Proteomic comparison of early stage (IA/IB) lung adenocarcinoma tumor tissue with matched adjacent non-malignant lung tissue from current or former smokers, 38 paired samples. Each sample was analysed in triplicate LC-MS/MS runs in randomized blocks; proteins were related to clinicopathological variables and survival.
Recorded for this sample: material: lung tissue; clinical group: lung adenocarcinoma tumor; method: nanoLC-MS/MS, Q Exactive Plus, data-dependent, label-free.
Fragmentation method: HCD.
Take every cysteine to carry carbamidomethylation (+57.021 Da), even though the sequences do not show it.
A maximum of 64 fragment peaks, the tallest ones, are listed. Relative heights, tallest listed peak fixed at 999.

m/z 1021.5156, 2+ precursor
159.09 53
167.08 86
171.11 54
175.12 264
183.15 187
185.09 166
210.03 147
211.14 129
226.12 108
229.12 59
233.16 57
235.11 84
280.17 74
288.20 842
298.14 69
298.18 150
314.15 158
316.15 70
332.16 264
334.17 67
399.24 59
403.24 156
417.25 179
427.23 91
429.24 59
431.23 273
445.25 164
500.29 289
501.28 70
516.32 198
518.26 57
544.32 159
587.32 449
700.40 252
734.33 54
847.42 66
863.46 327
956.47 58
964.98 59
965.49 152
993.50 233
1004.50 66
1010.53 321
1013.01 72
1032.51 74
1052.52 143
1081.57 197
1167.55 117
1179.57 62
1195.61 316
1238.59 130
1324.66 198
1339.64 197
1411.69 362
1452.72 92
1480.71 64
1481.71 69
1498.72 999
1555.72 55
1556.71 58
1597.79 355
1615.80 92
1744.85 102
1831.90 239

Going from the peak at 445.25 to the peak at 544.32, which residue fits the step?
That is a gap of 99.07, so it matches valine (V) (residue mass 99.07).

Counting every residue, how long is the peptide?
A total of 18 residues.

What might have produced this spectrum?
{"LPSFVSSENAFYLSPDIR": "very high"}

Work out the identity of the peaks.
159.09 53 ?
167.08 86 int(PS-18)
171.11 54 ?
175.12 264 y1
183.15 187 a2
185.09 166 int(PS)
210.03 147 ?
211.14 129 b2
226.12 108 ?
229.12 59 int(DI)
233.16 57 ?
235.11 84 int(SF)
280.17 74 b3-18
288.20 842 y2
298.14 69 ?
298.18 150 b3
314.15 158 int(PSF-18)
316.15 70 ?
332.16 264 int(PSF)
334.17 67 int(SFV)
399.24 59 ?
403.24 156 y3
417.25 179 a4
427.23 91 b4-18
429.24 59 ?
431.23 273 int(PSFV)
445.25 164 b4
500.29 289 y4
501.28 70 ?
516.32 198 a5
518.26 57 int(PSFVS)
544.32 159 b5
587.32 449 y5
700.40 252 y6
734.33 54 ?
847.42 66 b8
863.46 327 y7
956.47 58 y17-17^2
964.98 59 y17^2
965.49 152 ?
993.50 233 y8-17
1004.50 66 ?
1010.53 321 y8
1013.01 72 precursor-17^2
1032.51 74 b10
1052.52 143 ?
1081.57 197 y9
1167.55 117 ?
1179.57 62 b11
1195.61 316 y10
1238.59 130 ?
1324.66 198 y11
1339.64 197 ?
1411.69 362 y12
1452.72 92 ?
1480.71 64 y13-18
1481.71 69 y13-18 iso1
1498.72 999 y13
1555.72 55 ?
1556.71 58 ?
1597.79 355 y14
1615.80 92 ?
1744.85 102 y15
1831.90 239 y16

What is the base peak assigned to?
m/z 1498.72, ion y13, the last 13 residues (SSENAFYLSPDIR), charge 1+.

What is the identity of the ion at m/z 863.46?
Identity of m/z 863.46: y7 - the last 7 residues (YLSPDIR), charge 1+.